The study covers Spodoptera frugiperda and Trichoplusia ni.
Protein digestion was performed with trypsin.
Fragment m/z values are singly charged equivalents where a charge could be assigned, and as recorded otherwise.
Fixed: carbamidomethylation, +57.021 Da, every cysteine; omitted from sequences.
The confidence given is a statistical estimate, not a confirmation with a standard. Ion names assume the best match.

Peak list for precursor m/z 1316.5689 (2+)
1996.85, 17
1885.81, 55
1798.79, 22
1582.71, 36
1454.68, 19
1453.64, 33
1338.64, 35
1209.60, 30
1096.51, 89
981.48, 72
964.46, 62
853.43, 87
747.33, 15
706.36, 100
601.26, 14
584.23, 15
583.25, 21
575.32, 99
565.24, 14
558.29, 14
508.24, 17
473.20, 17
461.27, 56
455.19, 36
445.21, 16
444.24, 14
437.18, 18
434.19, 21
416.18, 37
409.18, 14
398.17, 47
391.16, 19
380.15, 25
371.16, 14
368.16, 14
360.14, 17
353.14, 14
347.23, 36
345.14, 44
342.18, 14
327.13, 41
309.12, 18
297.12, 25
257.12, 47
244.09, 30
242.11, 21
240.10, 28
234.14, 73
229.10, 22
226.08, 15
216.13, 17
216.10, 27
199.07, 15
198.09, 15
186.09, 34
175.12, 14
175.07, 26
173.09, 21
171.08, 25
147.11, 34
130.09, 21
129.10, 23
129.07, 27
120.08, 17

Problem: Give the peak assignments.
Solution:
y1 +K 147.11
y2 +S 234.14
y3 +L 347.23
y4 +N 461.27
y5 +N 575.32
y6 +M 706.36
y7 +F 853.43
y8 +Q 981.48
y9 +D 1096.51
y10 +L 1209.60
y11 +E 1338.64
y13 +ED 1582.71
y15 +SE 1798.79
y16 +S 1885.81
b2 +SS 175.07
b5 +STA 434.19
b8 +GQQ 747.33
y1-H2O 129.10
y1-NH3 130.09
y2-H2O 216.13
y4-NH3 444.24
y5-NH3 558.29
y8-NH3 964.46
y17-NH3 1996.85
b3-H2O 244.09
b4-H2O 345.14
b5-H2O 416.18
b6-H2O 473.20
b7-H2O 601.26
int(AG) 129.07
int(TA) 173.09
int(GQ) 186.09
int(QS-H2O) 198.09
int(QS) 216.10
int(NN) 229.10
int(QQ) 257.12
int(NNL) 342.18
int(MNN) 360.14
int(DQF) 391.16
F immonium 120.08

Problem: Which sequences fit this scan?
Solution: SSSTAGQQSSEEDELDQFMNNLSK (99%)

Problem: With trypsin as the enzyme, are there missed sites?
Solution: No site was missed.

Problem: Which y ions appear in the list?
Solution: y1, y2, y3, y4, y5, y6, y7, y8, y9, y10, y11, y13, y15 and y16.